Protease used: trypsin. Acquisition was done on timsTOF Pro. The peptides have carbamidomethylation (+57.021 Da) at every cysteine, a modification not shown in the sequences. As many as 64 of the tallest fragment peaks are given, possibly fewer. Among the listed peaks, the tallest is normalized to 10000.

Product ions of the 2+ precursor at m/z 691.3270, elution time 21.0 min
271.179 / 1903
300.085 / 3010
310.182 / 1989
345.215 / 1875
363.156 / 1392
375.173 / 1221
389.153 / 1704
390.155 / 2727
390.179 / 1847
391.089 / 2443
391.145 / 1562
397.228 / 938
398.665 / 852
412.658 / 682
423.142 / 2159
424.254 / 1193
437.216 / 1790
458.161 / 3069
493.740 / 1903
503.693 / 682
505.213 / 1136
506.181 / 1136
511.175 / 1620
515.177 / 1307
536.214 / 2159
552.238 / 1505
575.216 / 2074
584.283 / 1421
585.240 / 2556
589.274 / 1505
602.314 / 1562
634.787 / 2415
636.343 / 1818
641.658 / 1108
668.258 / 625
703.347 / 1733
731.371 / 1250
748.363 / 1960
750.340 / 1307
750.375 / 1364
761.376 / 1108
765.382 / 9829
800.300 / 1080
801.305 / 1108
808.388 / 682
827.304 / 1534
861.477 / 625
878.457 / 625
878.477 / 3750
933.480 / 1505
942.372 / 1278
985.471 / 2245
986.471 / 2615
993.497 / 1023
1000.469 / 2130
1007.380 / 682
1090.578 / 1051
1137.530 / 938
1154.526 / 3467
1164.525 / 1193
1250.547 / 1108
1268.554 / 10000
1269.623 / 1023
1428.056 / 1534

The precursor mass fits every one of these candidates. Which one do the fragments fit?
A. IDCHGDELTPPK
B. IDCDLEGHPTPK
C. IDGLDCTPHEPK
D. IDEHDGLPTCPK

B, namely IDCDLEGHPTPK. Matched ions (b and y): 5 for A, 8 for B, 2 for C and 2 for D.

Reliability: 99%
Fragment annotation: 345.215 is y3, 389.153 is b3, 391.089 is DCD internal, 424.254 is y4-H2O, 437.216 is LEGH internal, 634.787 is y11++, 636.343 is y6, 748.363 is y7-NH3, 765.382 is y7, 878.477 is y8, 993.497 is y9, 1250.547 is y11-H2O, 1268.554 is y11